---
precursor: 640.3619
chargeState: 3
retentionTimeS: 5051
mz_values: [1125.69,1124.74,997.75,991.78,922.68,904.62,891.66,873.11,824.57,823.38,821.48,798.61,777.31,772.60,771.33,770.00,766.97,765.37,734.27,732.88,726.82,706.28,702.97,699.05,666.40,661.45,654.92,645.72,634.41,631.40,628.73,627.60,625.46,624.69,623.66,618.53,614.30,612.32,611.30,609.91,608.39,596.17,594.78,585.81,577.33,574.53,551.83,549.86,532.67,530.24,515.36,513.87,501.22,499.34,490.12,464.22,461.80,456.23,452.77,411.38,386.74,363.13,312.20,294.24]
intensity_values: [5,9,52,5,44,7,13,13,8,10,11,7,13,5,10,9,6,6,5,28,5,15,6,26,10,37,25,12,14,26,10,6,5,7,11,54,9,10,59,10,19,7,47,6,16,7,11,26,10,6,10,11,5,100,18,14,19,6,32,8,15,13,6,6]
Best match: [TMT6plex]-HLMPLTPEQQQIVR
Confidence: 99%
Monoisotopic mass: 1918.0661 Da | Mass error: -1.2 ppm | Share of listed intensity explained: 40% | Protein's organism: Paratrimastix pyriformis | Observed mass: 1918.064 Da
Peak annotations: 411.38 b5^2, 461.80 b6^2, 499.34 y8^2, 515.36 y4, 549.86 y9^2, 611.30 b3, 612.32 b3 M+1, 654.92 y11^2, 702.97 b10^2, 766.97 b11^2, 771.33 y6, 777.31 y13^2, 821.48 b5, 873.11 b13^2, 904.62 b6-H2O, 922.68 b6, 997.75 y8

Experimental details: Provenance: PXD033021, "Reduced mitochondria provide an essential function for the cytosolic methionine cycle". The sample was taken from Paratrimastix pyriformis. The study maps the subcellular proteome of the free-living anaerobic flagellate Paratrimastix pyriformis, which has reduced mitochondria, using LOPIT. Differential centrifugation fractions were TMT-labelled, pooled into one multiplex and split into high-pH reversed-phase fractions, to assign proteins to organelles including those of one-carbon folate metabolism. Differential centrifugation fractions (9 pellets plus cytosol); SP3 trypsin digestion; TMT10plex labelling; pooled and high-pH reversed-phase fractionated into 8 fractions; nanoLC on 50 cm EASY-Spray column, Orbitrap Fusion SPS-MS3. Enzyme used for proteolysis: trypsin. Fragment spectra were generated by CID and measured on Orbitrap Fusion. Fragment masses are of low resolution, good to about 0.5 m/z.